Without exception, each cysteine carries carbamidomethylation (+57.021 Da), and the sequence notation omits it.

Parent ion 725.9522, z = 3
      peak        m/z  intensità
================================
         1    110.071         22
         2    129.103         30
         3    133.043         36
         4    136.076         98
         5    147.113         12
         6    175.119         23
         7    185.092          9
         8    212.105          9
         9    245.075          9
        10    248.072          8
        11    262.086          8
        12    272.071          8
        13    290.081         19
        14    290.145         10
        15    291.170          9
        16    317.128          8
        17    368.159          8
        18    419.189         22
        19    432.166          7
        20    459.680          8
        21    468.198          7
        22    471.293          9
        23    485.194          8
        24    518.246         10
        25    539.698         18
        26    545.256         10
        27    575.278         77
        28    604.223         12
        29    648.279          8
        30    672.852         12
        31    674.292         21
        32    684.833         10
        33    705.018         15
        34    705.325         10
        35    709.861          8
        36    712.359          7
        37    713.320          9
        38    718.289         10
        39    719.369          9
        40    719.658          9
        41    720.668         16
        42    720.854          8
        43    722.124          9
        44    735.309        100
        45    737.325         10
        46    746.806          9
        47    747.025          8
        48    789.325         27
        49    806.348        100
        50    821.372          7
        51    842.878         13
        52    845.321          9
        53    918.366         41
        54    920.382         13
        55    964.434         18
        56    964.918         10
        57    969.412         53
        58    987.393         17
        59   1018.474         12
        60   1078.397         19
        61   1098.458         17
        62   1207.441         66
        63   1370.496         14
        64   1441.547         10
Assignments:
175.12  y1
290.15  y2
419.19  y3
575.28  y5
735.31  y6
368.16  y6^2
806.35  y7
969.41  y8
1098.46  y9
432.17  b3
545.26  b4
674.29  b5
789.33  b6
918.37  b7
459.68  b7^2
1078.40  b8
539.70  b8^2
1207.44  b9
604.22  b9^2
1370.50  b10
1441.55  b11
718.29  y6-NH3
248.07  a2
245.08  int(ED)
262.09  int(EC-CO)
272.07  int(EC-H2O)
290.08  int(EC)
317.13  int(CGV)
133.04  Imm-C(cam)
136.08  Imm-Y
Likeliest peptide: DCRLEDECEYACGVEDR [99%]
Modifications: only the fixed ones
Molecular formula: C84H130N26O36S3
Calculated mass: 2174.8303 Da
Precursor mass error: +2.0 ppm
Backbone bonds with an ion: 13 of 16
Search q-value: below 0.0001
Source protein: Titin (Ttn, A2ASS6)
Residues: 14672-14688
Species: Mus musculus
Order not fixed by the main ion series: D1-R3, G13-V14

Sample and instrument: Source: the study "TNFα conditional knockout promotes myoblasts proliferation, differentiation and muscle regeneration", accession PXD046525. Sample from Mus musculus. Sample conditions: material: primary myoblasts; genotype: floxed control (Tnf flox); time: 2 days differentiation; extract: nuclear protein fraction. Peptides were produced with trypsin as the protease. Fragmentation by HCD; spectra measured on Orbitrap Exploris 480.